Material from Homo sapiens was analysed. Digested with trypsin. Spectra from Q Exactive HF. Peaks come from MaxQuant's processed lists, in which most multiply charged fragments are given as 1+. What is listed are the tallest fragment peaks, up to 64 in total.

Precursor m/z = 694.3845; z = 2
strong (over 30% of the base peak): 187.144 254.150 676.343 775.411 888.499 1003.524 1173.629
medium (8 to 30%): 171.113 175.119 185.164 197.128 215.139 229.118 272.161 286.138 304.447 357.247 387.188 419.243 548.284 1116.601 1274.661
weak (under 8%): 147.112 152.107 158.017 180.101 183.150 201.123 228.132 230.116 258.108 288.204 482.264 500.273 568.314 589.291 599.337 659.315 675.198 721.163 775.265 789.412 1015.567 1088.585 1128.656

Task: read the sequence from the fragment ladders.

Precursor m/z 694.3845, charge 2+, neutral mass 1386.754 Da.

y ions read from the C-terminal end; the starting point is water plus a proton (19.018):
y1 175.119: +156.101 = R
y2 288.204: +113.085 = L/I
y3 419.243: +131.039 = M
y4 548.284: +129.041 = E
y5 676.343: +128.059 = Q
y6 775.411: +99.068 = V
y7 888.499: +113.088 = L/I
y8 1003.524: +115.025 = D
y9 1116.601: +113.077 = L/I
y10 1173.629: +57.028 = G
y11 1274.661: +101.032 = T
Interval from the last y ion to the full peptide (MH+): 113.10 = L/I

In the b series, reading runs from the N-terminus and begins at a proton (1.007):
b2 215.139: +214.132 = a gap that could be L/I + T
b3 272.161: +57.022 = G
b5 500.273: +228.112 = a gap that could be D + L/I, or E + V, or M + P

Result: ITGLDLVQEMIR, 1386.754 Da (calculated). The masses do not tell L from I, so that choice is not read from the ladders.

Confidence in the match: confident
Peak annotations: 1003.524 [y8], 1173.629 [y10], 775.411 [y6], 888.499 [y7], 676.343 [y5], 254.150 [b3-H2O], 187.144 [a2], 175.119 [y1], 215.139 [b2], 387.188 [int TGLD], 1274.661 [y11], 548.284 [y4], 272.161 [b3], 286.138 [int GLD], 197.128 [b2-H2O], 419.243 [y3], 229.118 [int LD], 1116.601 [y9], 171.113 [int GL], 258.108 [int QE], 659.315 [y5-NH3], 201.123 [int LD-CO], 288.204 [y2], 482.264 [b5-H2O], 500.273 [b5]